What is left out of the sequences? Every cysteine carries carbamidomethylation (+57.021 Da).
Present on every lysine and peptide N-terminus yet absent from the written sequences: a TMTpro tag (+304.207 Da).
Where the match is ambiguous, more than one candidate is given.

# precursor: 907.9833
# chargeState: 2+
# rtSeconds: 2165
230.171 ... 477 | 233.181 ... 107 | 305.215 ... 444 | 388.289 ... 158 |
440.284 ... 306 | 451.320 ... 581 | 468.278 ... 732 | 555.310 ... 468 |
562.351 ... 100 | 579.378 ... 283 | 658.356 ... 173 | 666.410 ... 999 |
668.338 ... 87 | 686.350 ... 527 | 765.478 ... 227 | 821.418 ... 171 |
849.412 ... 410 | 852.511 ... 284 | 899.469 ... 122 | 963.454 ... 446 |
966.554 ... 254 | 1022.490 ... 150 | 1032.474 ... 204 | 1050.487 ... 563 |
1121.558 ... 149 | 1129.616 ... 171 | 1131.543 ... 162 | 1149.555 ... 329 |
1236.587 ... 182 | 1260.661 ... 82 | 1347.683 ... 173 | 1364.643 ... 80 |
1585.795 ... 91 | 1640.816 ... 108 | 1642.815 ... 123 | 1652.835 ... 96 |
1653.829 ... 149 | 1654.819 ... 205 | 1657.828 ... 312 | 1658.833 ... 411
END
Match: YSMYNSVSQK (confidence 99%)
Molecular formula: C68[13C]14H129N15[15N]4O24S; Monoisotopic mass: 1813.9530 Da; Cleavages seen: 9 of 9; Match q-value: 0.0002; Protein: Cap-specific mRNA (nucleoside-2'-O-)-methyltransferase 1 (CMTR1, Q8N1G2); Position in protein: 84-93; Taxon: Homo sapiens; Observed mass: 1813.952 Da
Fragment ions: y1 (451.320), y2 (579.378), y3 (666.410), y4 (765.478), y5 (852.511), y6 (966.554), y7 (1129.616), y8 (1260.661), y9 (1347.683), b1 (468.278), b2 (555.310), b3 (686.350), b4 (849.412), b5 (963.454), b6 (1050.487), b7 (1149.555), b8 (1236.587), b9 (1364.643), y2-NH3 (562.351), b3-H2O (668.338), b6-H2O (1032.474), b7-H2O (1131.543), a1 (440.284), a3 (658.356), a4 (821.418), a6 (1022.490), a7 (1121.558), precursor-NH3++ (899.469), cleaved tag (305.215)

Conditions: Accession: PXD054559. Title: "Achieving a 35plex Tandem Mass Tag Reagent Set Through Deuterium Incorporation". The sample was taken from Homo sapiens. The protein sample was treated with trypsin for digestion. Frag. method: HCD.